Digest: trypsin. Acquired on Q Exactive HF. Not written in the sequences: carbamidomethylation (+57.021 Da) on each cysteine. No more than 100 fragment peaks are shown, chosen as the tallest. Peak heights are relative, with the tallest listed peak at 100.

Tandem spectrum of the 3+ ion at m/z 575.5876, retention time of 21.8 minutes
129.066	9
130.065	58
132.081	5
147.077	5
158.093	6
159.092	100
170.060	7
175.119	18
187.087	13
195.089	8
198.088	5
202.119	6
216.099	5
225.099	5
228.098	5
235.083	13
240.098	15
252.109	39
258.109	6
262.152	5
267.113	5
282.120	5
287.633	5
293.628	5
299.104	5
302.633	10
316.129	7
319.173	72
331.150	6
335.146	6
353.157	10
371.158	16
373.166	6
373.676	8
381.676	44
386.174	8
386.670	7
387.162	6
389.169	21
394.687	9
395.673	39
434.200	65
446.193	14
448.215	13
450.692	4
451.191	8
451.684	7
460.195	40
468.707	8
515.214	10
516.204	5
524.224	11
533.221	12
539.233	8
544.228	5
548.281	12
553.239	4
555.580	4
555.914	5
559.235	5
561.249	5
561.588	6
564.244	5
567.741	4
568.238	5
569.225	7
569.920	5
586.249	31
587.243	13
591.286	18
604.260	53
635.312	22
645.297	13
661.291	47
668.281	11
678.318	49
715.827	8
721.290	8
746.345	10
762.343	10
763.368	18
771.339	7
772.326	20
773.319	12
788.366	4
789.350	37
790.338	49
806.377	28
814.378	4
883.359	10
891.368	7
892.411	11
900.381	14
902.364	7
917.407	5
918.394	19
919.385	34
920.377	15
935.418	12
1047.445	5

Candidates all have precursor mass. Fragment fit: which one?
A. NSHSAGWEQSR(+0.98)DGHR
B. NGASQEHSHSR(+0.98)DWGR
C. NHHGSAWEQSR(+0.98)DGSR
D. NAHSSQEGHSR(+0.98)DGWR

C, i.e. NHHGSAWEQSR(+0.98)DGSR. b and y ion matches: 2 for A, 2 for B, 24 for C and 1 for D.

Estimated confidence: 90%
Assignments: 175.119 [y1], 262.152 [y2], 319.173 [y3], 434.200 [y4], 591.286 [y5], 678.318 [y6], 806.377 [y7], 935.418 [y8], 561.249 [y9^2+], 252.109 [b2], 389.169 [b3], 195.089 [b3^2+], 446.193 [b4], 533.221 [b5], 267.113 [b5^2+], 604.260 [b6], 302.633 [b6^2+], 790.338 [b7], 395.673 [b7^2+], 919.385 [b8], 460.195 [b8^2+], 1047.445 [b9], 524.224 [b9^2+], 567.741 [b10^2+], 158.093 [y1-NH3], 287.633 [y5-NH3^2+], 661.291 [y6-NH3], 331.150 [y6-NH3^2+], 788.366 [y7-H2O], 789.350 [y7-NH3], 394.687 [y7-H2O^2+], 917.407 [y8-H2O], 918.394 [y8-NH3], 235.083 [b2-NH3], 371.158 [b3-H2O], 515.214 [b5-H2O], 258.109 [b5-H2O^2+], 586.249 [b6-H2O], 293.628 [b6-H2O^2+], 772.326 [b7-H2O], 773.319 [b7-NH3], 386.670 [b7-H2O^2+], 387.162 [b7-NH3^2+], 902.364 [b8-NH3], 451.191 [b8-H2O^2+], 451.684 [b8-NH3^2+], 762.343 [a7], 198.088 [QS-H2O internal], 216.099 [QS internal], 282.120 [HGS internal], 316.129 [WE internal], 353.157 [HGSA internal], 159.092 [immonium W], 568.238 [b10^2+ isotope]